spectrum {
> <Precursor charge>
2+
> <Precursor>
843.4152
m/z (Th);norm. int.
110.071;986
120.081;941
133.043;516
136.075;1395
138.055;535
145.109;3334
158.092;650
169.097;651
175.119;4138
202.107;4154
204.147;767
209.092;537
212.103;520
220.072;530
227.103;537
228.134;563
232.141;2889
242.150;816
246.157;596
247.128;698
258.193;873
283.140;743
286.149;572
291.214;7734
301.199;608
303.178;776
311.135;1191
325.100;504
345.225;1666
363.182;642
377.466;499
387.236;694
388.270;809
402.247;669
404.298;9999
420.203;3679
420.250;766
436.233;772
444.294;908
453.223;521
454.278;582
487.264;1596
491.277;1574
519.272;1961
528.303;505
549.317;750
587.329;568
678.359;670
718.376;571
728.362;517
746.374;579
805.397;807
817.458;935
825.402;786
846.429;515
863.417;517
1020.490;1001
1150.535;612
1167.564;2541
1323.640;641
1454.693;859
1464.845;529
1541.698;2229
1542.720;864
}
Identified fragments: 175.119 y1 +R, 303.178 y2 +Q, 587.329 y5 +GNL, 718.376 y6 +M, 805.397 y7 +S, 1020.490 y9 +NT, 1167.564 y10 +F, 1323.640 y12 +GV, 1454.693 y13 +M, 232.141 b1 +(+144.10)-S, 363.182 b2 +M, 420.203 b3 +G, 519.272 b4 +V, 158.092 y1-NH3, 286.149 y2-NH3, 1150.535 y10-NH3, 863.417 b7-H2O, 204.147 a1, 491.277 a4, 120.081 Imm-F, 145.109 tag ion
Top candidate: (+144.10)-SMGVFNTSMGNLQR
Match confidence: 99%
Modified residues: an iTRAQ 4-plex tag on the N-terminus; Matched intensity: 36%; Cleavages seen: 10 of 13; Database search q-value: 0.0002; Protein: Golgi-associated RAB2B interactor protein 3 (Garin3, Q5STT6); Residues: 24-37; Taxon: Mus musculus; Observed mass: 1684.816 Da; Order taken from the database: N6-T7, G10-L12

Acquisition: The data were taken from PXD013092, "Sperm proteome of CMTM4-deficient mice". Organism(s): Mus musculus. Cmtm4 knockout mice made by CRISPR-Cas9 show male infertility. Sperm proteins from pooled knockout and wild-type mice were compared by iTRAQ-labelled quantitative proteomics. Sample details: material: sperm; itraq mix: Cmtm4 knockout and wild type. Protein digestion was performed with trypsin. Recorded on Q Exactive.